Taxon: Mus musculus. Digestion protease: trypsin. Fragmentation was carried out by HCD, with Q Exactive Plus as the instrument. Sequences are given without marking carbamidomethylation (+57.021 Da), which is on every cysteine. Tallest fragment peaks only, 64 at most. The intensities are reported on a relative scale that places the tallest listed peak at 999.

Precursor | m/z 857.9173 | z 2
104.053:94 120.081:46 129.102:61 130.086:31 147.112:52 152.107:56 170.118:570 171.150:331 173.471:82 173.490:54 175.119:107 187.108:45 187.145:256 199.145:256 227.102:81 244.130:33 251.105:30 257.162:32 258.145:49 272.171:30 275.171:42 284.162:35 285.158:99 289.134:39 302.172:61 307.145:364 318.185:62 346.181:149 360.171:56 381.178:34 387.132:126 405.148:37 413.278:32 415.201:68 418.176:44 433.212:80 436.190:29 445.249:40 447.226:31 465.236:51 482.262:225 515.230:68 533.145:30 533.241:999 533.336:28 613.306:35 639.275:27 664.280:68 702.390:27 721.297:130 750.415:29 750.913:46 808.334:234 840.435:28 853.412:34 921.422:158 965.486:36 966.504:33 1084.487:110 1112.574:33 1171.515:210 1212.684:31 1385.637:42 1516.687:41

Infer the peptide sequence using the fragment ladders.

Precursor neutral mass is 1713.820 Da (m/z 857.9173, charge state 2+).

Take water plus a proton (19.018) as the start and read the y series from the C-terminus:
y1 147.112: +128.094 = K
y2 307.145: +160.033 = C(+57.02)
y3 436.190: +129.045 = E
y4 533.241: +97.051 = P
y5 664.280: +131.039 = M
y6 721.297: +57.017 = G
y7 808.334: +87.037 = S
y8 921.422: +113.088 = L/I
y9 1084.487: +163.065 = Y
y10 1171.515: +87.028 = S
y(n) 1385.637: +214.122 = a gap (could be L/I + T, in either order)
y(n) 1516.687: +131.050 = M
Beyond the last y ion, up to the whole peptide (MH+): 198.14 = a gap consistent with V + V

Sequence with mass gaps: {198.14}M{214.122}SYLSGMPECK. Leu and Ile weigh the same, so both are written L.

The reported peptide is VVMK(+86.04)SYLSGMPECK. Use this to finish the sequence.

198.14 Da is VV, whose residues add up to 198.137.
214.122 Da is K(+86.04), whose residues add up to 214.132.
Total: 1713.814 Da calculated, 1713.820 Da from the precursor.

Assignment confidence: very likely, 90%
Annotated peaks: 104.053 imm(M), 129.102 y1-H2O, 130.086 y1-NH3, 147.112 y1, 171.150 a2, 199.145 b2, 227.102 internal-PE, 251.105 internal-SY, 258.145 internal-LSG, 284.162 internal-K(+86.04)S-H2O, 289.134 y2-H2O, 302.172 internal-K(+86.04)S, 307.145 y2, 318.185 internal-MK(+86.04)-CO, 346.181 internal-MK(+86.04), 387.132 internal-PEC, 415.201 internal-MK(+86.04)S-H2O, 418.176 y3-H2O, 433.212 internal-MK(+86.04)S, 436.190 y3, 445.249 b7-H2O^2+, 447.226 internal-K(+86.04)SY-H2O, 465.236 internal-K(+86.04)SY, 515.230 y4-H2O, 533.241 y4, 664.280 y5, 721.297 y6, 808.334 y7, 921.422 y8, 1084.487 y9, 1171.515 y10, 1385.637 y11, 1516.687 y12